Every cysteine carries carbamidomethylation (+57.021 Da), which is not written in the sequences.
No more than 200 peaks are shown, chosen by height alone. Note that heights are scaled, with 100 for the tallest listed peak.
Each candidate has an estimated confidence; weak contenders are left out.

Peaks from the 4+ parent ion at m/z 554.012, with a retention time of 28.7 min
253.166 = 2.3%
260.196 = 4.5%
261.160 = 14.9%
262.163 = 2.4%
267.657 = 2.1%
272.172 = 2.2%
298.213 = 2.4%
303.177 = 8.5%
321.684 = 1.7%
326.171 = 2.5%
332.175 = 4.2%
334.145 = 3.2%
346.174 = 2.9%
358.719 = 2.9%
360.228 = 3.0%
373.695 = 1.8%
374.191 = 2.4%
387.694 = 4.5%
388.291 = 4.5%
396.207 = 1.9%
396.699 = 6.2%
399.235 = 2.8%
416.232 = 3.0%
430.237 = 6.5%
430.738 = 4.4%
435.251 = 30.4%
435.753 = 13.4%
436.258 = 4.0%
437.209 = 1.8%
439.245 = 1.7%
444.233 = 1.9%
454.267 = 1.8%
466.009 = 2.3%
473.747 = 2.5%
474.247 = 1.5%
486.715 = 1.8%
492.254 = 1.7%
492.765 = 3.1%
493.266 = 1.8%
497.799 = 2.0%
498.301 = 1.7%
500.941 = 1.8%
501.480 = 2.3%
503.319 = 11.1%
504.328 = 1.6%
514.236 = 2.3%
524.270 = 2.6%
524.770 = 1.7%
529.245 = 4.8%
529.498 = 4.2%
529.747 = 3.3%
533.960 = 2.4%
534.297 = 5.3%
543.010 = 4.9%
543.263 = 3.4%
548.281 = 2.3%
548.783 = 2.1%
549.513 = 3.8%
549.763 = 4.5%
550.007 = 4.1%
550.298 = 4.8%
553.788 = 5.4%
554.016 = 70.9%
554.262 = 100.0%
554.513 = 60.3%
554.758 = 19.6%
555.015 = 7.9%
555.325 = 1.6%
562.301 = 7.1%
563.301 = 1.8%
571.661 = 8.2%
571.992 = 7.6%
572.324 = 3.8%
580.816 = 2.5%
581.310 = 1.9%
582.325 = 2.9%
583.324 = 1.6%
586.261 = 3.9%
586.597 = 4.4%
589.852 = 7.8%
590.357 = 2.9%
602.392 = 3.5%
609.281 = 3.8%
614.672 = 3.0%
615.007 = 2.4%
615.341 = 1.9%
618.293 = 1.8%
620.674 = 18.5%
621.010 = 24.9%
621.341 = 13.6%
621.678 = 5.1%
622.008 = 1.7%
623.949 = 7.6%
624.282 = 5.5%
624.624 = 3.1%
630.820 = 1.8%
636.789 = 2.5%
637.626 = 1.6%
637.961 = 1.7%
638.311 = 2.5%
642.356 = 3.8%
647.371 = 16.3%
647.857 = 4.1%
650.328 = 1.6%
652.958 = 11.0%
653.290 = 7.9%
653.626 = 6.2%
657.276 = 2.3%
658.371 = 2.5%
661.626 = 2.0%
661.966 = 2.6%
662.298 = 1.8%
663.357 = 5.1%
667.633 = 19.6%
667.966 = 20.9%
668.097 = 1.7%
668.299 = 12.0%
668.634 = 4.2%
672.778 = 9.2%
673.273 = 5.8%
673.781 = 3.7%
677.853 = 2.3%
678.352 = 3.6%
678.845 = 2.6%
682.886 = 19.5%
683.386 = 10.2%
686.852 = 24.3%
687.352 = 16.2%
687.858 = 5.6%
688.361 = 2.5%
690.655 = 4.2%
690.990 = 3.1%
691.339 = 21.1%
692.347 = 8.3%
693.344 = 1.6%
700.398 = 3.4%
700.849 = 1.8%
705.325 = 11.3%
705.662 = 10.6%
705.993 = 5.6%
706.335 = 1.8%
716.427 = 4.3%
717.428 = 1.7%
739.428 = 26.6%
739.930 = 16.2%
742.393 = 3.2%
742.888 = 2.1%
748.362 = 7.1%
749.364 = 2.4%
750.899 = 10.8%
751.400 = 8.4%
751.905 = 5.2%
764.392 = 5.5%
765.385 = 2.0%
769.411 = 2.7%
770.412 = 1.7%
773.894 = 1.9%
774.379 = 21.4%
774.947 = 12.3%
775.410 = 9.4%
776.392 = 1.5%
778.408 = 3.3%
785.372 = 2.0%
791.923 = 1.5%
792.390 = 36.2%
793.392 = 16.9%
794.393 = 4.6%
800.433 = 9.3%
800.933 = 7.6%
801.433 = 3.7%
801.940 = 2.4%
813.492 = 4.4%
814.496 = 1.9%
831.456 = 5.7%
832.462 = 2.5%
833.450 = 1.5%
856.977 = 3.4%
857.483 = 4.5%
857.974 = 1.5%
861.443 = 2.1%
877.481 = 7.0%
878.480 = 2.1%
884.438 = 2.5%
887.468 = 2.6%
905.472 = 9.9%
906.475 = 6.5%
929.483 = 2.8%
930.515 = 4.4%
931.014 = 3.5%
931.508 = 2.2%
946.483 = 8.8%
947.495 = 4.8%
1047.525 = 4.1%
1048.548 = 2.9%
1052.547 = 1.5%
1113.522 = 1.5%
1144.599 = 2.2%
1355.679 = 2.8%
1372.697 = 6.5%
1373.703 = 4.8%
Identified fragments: y2 +QR (303.18); y5 +PLE (642.36); y5++ (321.68); y7++ +AR (435.25); y8++ +D (492.77); y13++ (773.89); y15+++ +GD[Cation:Ca] (586.26); y16+++ +L (623.95); y17+++ +M (667.63); y18+++ +L (705.33); y18++++ (529.25); y9-H2O++ (548.28); y12-H2O++ (691.34); precursor-H2O++++ (549.51); precursor-NH3++++ (549.76); precursor++++ (554.02); y7++ M+1 (435.75); y7++ M+2 (436.26); y8++ M+1 (493.27); y18++++ M+1 (529.50); y18++++ M+2 (529.75); y9-H2O++ M+1 (548.78); precursor++++ M+1 (554.26); precursor++++ M+2 (554.51); y15+++ M+1 (586.60); y16+++ M+1 (624.28); y17+++ M+1 (667.97); y17+++ M+2 (668.30); y17+++ M+3 (668.63); y18+++ M+1 (705.66); y18+++ M+2 (705.99)
Top hit: VLMLGDFTGQEDARPLEQR plus a calcium ion in place of two protons (+37.947 Da), site not determined
Certainty: low, 40%
Measured neutral mass: 2212.019 Da

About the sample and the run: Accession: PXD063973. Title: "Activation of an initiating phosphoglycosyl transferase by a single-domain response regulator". Sample origin: Myxococcus xanthus DK 1622. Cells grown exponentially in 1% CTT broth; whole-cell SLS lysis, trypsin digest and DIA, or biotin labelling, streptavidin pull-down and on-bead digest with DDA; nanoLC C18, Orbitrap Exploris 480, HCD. Sample details: strain: DK1622 background; material: cells. The peptides come from proteins digested with trypsin. Acquisition details: instrument Orbitrap Exploris 480, fragmentation HCD.